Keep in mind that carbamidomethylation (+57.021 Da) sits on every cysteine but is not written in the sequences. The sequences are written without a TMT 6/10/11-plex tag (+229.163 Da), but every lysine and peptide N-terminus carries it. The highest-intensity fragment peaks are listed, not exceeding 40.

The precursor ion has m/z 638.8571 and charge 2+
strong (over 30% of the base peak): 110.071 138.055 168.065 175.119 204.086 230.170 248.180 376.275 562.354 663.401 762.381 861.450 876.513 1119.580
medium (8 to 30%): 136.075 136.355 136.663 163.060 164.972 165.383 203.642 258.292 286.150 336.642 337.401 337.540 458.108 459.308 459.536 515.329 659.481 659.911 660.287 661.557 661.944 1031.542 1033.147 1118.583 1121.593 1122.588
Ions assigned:
175.119 → y1 +R
515.329 → y4 +VLQ
762.381 → b6
861.450 → b7 +V
286.150 → y2-NH3
230.170 → cleaved tag
Suggested sequence: GSTASQ[+0.9840]VLQR (50%); or anything else (50%)
Measured neutral mass: 1275.700 Da

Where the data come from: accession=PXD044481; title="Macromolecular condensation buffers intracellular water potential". The sample material stems from Mus musculus. Conditions of this sample: material: primary lung fibroblasts; tmt channels: control, hypoosmotic, hyperosmotic, low temperature, high temperature (duplicates) mixed in one run. enzyme=trypsin. MS instrument: Q Exactive | fragmentation: HCD.